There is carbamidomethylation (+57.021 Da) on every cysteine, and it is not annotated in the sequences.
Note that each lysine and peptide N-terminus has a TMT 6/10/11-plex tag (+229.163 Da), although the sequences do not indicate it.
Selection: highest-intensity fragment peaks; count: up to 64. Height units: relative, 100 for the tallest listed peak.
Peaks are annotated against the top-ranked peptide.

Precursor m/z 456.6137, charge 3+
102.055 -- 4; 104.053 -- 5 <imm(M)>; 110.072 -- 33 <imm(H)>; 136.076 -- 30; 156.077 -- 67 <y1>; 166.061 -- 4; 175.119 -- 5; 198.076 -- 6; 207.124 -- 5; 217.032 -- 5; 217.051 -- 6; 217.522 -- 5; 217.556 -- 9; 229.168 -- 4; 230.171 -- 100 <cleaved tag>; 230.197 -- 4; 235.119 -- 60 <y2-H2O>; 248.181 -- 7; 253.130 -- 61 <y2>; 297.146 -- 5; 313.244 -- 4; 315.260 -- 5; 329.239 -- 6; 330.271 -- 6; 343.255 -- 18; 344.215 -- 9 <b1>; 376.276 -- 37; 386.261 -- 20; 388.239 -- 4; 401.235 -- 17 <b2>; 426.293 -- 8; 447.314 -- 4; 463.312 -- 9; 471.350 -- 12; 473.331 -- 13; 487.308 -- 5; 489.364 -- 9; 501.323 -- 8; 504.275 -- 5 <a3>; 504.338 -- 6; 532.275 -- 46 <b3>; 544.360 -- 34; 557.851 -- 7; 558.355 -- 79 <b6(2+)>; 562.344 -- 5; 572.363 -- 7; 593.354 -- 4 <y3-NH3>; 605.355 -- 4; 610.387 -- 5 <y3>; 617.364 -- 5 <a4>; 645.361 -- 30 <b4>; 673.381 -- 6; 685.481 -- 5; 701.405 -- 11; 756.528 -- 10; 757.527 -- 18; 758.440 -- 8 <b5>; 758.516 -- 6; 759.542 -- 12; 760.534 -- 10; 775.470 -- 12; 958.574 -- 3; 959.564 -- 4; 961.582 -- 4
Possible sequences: {"NGMILKPH": "99%"}
Modified residues: only the fixed ones | Theoretical neutral mass: 1366.8161 Da | Precursor error: +2.3 ppm | Intensity explained: 55% | Bonds covered: 7 of 7 | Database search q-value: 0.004 | Precursor neutral mass: 1366.819 Da | Termini: one end was not made by the enzyme

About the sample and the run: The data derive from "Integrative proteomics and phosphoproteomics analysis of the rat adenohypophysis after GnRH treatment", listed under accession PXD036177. The material is from Rattus norvegicus. Conditions of this sample: material: adenohypophysis; multiplexed conditions: negative control and GnRH (gonadorelin) treated. Protein cleavage by trypsin. Fragmentation by HCD; spectra measured on Q Exactive HF.